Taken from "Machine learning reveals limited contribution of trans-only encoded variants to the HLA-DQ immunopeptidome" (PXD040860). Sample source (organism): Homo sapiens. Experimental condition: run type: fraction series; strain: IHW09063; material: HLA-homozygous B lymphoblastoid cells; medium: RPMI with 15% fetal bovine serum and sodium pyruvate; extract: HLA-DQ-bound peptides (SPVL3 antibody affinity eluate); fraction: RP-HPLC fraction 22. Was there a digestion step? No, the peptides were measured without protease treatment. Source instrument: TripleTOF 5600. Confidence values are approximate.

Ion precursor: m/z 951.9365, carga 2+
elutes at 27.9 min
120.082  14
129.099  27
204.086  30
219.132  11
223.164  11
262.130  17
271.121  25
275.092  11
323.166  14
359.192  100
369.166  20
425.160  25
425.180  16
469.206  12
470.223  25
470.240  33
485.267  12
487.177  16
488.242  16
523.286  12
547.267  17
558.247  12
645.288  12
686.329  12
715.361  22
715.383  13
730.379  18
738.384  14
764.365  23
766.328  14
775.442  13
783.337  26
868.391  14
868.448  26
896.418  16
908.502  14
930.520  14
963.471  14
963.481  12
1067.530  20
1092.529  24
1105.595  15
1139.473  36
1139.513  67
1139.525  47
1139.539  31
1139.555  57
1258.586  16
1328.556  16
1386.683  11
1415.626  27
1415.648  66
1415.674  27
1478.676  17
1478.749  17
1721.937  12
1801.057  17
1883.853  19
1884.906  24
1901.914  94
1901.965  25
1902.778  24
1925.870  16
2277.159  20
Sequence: (pyro)-QPTDMRALQDFEEPDK (90%)
Elemental formula: C81H123N21O30S
Intensity explained: 28%
Backbone bonds with an ion: 7 of 15
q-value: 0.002
Protein: Activated CDC42 kinase 1 (TNK2, Q07912)
Taxon: Homo sapiens
Measured neutral mass: 1901.858 Da
Residues whose order the peaks leave open: Q1-D4, M5-A7, Q9-D10, F11-E12, D15-K16
Identified fragments: immonium F (120.082) | y1-H2O (129.099) | y2 (262.130) | y3 (359.192) | b4 (425.160) | y4-H2O (470.223) | y4 (488.242) | y6 (764.365) | b7-NH3 (766.328) | b7 (783.337) | b8 (896.418) | b10 (1139.513) | b12 (1415.626) | y12 (1478.676)